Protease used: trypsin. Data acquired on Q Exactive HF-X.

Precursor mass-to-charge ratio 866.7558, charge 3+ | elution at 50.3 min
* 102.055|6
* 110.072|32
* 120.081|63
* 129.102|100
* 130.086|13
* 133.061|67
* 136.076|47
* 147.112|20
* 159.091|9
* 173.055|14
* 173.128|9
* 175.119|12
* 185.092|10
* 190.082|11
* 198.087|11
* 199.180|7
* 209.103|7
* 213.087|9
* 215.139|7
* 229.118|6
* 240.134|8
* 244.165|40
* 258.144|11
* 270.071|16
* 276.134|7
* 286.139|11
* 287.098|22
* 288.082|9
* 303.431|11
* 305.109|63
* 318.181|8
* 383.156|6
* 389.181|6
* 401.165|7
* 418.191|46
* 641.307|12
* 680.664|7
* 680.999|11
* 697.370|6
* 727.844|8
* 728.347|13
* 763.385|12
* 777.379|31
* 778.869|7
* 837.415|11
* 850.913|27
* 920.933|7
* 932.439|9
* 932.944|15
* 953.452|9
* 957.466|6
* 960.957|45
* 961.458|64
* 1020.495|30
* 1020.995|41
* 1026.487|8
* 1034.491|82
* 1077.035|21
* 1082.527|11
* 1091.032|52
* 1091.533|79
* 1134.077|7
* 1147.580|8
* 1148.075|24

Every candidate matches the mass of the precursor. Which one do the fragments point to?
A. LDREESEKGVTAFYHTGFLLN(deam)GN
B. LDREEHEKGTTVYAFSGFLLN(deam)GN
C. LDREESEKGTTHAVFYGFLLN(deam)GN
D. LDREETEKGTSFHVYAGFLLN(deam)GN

Chosen: C (LDREESEKGTTHAVFYGFLLN(deam)GN). Matched b and y ion counts: 11 for A, 10 for B, 13 for C and 10 for D.

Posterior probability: 0.98
Explained peaks:
- immonium E, 102.055
- immonium H, 110.072
- immonium F, 120.081
- y1, 133.061
- immonium Y, 136.076
- y2-NH3, 173.055
- y2, 190.082
- internal HA, 209.103
- b2, 229.118
- internal EK-H2O, 240.134
- internal EK, 258.144
- internal LN(deam)G, 286.139
- y3-H2O, 287.098
- y3-NH3, 288.082
- y3, 305.109
- internal AVF, 318.181
- y4-NH3, 401.165
- y4, 418.191
- b13++, 727.844
- b13++ isotope, 728.347
- b14++, 777.379
- b15++, 850.913
- b16++, 932.439
- b16++ isotope, 932.944
- b17++, 960.957
- b17++ isotope, 961.458
- b9-H2O, 1026.487
- b18++, 1034.491
- b19-NH3++, 1082.527
- b19++, 1091.032
- b19++ isotope, 1091.533
- b20++, 1147.580